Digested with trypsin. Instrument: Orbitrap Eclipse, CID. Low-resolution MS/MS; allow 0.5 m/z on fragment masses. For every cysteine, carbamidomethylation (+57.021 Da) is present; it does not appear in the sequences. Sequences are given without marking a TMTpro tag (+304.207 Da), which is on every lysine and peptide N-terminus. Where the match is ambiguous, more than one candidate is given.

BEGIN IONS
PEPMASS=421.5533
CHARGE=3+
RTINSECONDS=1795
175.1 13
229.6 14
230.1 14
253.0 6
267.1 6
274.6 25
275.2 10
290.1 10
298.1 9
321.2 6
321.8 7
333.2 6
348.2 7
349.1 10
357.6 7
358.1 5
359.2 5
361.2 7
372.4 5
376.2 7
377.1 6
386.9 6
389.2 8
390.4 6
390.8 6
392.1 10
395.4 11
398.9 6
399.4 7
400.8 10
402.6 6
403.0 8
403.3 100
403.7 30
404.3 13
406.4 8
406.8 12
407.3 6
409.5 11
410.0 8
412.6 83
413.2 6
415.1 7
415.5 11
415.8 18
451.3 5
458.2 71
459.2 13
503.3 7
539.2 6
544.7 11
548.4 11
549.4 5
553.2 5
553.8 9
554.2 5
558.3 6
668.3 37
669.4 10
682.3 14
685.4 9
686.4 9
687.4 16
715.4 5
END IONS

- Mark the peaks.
  175.1: y1
290.1: y2
361.2: y3
458.2: y4
229.6: y4 2+
298.1: y5 2+
376.2: b1
539.2: b2
668.3: b3
403.3: b4 2+
544.7: b7 2+
348.2: a1
415.8: p-H2O 3+
459.2: y4 M+1
669.4: b3 M+1

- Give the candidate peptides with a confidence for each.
  1. AYEHPADR 99%

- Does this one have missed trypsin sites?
  Missed cleavages: none.

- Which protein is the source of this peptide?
  M48 family metallopeptidase (J4032_29885, A0ABY3WZC4), residues 24 to 31; it is shared, with other genes numbering 1.

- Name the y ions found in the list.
  y1, y2, y3, y4 and y5.

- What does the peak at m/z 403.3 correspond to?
  m/z 403.3 is assigned as b4 2+, that is, the first 4 residues (AYEH), charge 2+.